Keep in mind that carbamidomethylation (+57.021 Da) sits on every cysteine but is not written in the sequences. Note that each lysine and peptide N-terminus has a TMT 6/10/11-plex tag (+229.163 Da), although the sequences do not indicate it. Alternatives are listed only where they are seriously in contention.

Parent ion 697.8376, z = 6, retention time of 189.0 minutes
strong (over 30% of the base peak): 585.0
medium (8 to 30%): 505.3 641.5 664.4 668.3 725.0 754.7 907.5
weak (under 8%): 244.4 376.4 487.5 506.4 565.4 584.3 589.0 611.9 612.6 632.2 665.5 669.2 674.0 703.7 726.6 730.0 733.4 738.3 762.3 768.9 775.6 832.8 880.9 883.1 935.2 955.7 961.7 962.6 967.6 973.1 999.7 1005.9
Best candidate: GHDLSPLASDILTNTSGS[+79.9663]MDEGDDYLPPTTPAVEK (25%); alternatively GHDLSPLASDILTNTS[+79.9663]GSMDEGDDYLPPTTPAVEK (25%); alternatively GHDLSPLASDILTNTSGSMDEGDDY[+79.9663]LPPTTPAVEK (15%); alternatively GHDLSPLASDILTNTSGSMDEGDDYLPPTT[+79.9663]PAVEK (10%)
The doubt is over which residue is modified.
Explained peaks for the first candidate: {"376.4": "y1", "505.3": "y2", "506.4": "y2 iso1", "585.0": "y9++", "611.9": "b10++", "641.5": "y10++", "668.3": "b11++", "725.0": "b12++", "775.6": "b13++", "883.1": "b15++"}

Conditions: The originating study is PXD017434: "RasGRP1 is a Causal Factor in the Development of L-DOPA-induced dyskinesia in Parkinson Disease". The sample analysed here came from Mus musculus. Sample conditions: material: striatum; treatment: L-DOPA; extract: phosphopeptide enrichment (Fe-NTA). The proteins underwent trypsin digestion. Tandem mass spectra were obtained on Orbitrap Fusion by means of CID fragmentation. Expect fragment mass errors of up to 0.5 m/z.